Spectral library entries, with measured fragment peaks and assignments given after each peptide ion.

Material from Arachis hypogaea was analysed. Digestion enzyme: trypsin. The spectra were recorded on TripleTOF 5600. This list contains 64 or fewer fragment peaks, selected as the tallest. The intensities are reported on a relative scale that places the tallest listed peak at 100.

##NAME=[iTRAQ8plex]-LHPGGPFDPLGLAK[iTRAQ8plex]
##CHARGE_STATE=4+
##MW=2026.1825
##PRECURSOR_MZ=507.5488
- 110.072 [19] = immonium H
- 136.074 [19]
- 141.094 [8]
- 143.098 [6]
- 143.113 [11]
- 143.125 [6]
- 145.106 [10]
- 147.110 [8]
- 153.109 [6]
- 155.083 [8] = internal PG
- 163.108 [11]
- 171.113 [7] = internal LG
- 183.146 [10]
- 183.157 [6]
- 201.182 [52]
- 203.184 [8]
- 205.191 [10]
- 212.100 [8] = internal PGG
- 215.126 [8]
- 217.133 [11]
- 219.196 [34]
- 235.118 [8] = internal HP
- 268.169 [12] = internal PLG
- 278.182 [9] = b2^2
- 302.150 [7] = internal GPF
- 305.210 [11] = tag ion
- 323.223 [7]
- 360.152 [9] = internal PFD
- 390.305 [10] = a1
- 417.172 [9] = internal GPFD
- 418.276 [8]
- 418.297 [58] = b1
- 428.251 [6]
- 451.292 [6]
- 451.318 [62] = y1
- 456.219 [6] = internal PGGPF
- 462.293 [10]
- 522.352 [65] = y2
- 527.356 [26] = a2
- 555.347 [56] = b2
- 555.376 [9]
- 556.362 [15]
- 571.247 [36] = internal PGGPFD
- 571.278 [10]
- 623.393 [9]
- 686.896 [8]
- 692.455 [22] = y4
- 696.878 [11] = b11^2
- 708.310 [6]
- 709.424 [6] = b4
- 709.440 [7]
- 737.507 [7]
- 766.449 [27] = b5
- 767.463 [6] = b5 M+1
- 924.575 [21]
- 982.585 [13] = a7
- 1010.581 [10] = b7
- 1054.616 [12]
- 1056.621 [6]
- 1125.562 [7]
- 1125.598 [100] = b8
- 1125.613 [11]
- 1169.705 [12]
- 1222.659 [15] = b9
Conf.: almost certain, 99%